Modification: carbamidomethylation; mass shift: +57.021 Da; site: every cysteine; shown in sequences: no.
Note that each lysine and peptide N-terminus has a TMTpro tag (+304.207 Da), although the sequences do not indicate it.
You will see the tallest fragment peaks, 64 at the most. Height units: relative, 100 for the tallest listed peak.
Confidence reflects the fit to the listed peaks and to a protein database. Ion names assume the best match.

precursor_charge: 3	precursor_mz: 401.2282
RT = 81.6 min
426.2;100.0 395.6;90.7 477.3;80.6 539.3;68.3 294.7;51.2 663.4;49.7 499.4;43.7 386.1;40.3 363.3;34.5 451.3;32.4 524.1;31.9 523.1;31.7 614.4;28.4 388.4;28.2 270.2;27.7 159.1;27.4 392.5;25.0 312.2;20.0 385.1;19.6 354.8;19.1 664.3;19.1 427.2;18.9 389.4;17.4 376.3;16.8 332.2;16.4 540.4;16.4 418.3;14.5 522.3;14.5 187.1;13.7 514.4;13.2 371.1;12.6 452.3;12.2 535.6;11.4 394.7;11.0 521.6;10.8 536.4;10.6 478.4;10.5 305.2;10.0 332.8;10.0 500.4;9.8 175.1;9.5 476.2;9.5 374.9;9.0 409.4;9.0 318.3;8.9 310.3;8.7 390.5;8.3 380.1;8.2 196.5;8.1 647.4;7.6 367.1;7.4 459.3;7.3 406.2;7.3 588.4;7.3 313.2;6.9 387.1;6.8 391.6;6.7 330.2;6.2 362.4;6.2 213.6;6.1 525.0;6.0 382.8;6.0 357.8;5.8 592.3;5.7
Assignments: 175.1 y1+ +R | 312.2 y2+ +H | 426.2 y3+ +N | 213.6 y3++ | 539.3 y4+ +L | 270.2 y4++ | 363.3 y5++ +W | 406.2 b1+ +T | 477.3 b2+ +A | 663.4 b3+ +W | 514.4 b6++ +LNH | 459.3 b2-H2O+ | 395.6 p-H2O+++ | 159.1 imm W | 427.2 y3+ iso1 | 478.4 b2+ iso1 | 540.4 y4+ iso1 | 664.3 b3+ iso1
Top candidate: TAWLNHR, confident
Modified residues: only the fixed ones; Mass error: -5.0 ppm; Share of listed intensity explained: 47%; Bonds covered: 6 of 6; Protein's organism: Homo sapiens; Observed mass: 1200.663 Da

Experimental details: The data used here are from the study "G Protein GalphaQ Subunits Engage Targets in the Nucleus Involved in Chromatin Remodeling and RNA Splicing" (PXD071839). The sample under study is from Homo sapiens. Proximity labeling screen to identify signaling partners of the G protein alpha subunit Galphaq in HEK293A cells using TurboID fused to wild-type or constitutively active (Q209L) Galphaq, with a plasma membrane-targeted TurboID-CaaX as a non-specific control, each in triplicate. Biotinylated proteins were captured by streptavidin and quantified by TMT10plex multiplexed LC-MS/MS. Sample conditions: strain: HEK293A; material: cells; extract: streptavidin pulldown of biotinylated proteins; multiplexed conditions: Galphaq(Q209L)-TurboID, Galphaq(wild type)-TurboID, TurboID-CaaX control. The peptides come from proteins digested with trypsin. Fragmentation: CID; instrument: Orbitrap Fusion. The fragment scans are low resolution (about ±0.5 m/z).